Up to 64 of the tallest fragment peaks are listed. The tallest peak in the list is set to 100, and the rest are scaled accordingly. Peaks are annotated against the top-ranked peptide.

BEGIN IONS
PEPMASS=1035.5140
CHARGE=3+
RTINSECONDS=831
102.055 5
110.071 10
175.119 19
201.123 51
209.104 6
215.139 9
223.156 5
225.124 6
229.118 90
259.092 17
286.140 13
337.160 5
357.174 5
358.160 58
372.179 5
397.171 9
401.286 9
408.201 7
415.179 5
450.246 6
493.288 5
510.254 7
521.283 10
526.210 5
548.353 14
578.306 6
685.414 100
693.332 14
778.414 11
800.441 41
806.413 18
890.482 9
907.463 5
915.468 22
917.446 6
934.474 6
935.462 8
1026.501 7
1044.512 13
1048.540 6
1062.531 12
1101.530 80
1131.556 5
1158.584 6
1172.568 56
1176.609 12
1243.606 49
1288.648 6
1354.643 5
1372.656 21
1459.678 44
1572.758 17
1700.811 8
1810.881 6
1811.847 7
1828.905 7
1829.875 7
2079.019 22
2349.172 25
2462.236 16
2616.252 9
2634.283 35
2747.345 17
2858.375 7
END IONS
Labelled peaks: 175.12 = y_1 +R, 401.29 = y_3 +LI, 548.35 = y_4 +F, 685.41 = y_5 +H, 800.44 = y_6 +D, 915.47 = y_7 +D, 1044.51 = y_8 +E, 1101.53 = y_9 +G, 1172.57 = y_10 +A, 1243.61 = y_11 +A, 1372.66 = y_12 +E, 1459.68 = y_13 +S, 1572.76 = y_14 +L, 1700.81 = y_15 +Q, 2079.02 = y_18 +HIQ, 2349.17 = y_21 +AQA, 2462.24 = y_22 +L, 2634.28 = y_24 +GD, 2747.35 = y_25 +L, 229.12 = b_2 +VE, 358.16 = b_3 +E, 1026.50 = b_10, 1354.64 = y_12-H2O, 1810.88 = y_16-H2O, 1811.85 = y_16-NH3, 2616.25 = y_24-H2O, 2858.38 = y_26-H2O, 510.25 = b_5-H2O, 201.12 = a_2, 209.10 = internal-AH, 259.09 = internal-EE, 286.14 = internal-LGD, 337.16 = internal-QAH, 357.17 = internal-GDLA, 408.20 = internal-AQAH, 415.18 = internal-ELGD, 450.25 = internal-QAHI, 102.06 = imm. E, 110.07 = imm. H
Sequence: VEELGDLAQAHIQQLSEAAGEDDHFLIR (secure)
PTMs: none
Formula: C134H210N38O47
Theoretical neutral mass: 3103.5211 Da
Mass error: -0.3 ppm
Explained intensity: 82%
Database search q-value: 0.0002
Order not shown by the fragments: V1-E2, G5-D6, A8-A10, H11-Q13

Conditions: The sample was digested using trypsin. The spectra were recorded on Orbitrap Fusion Lumos.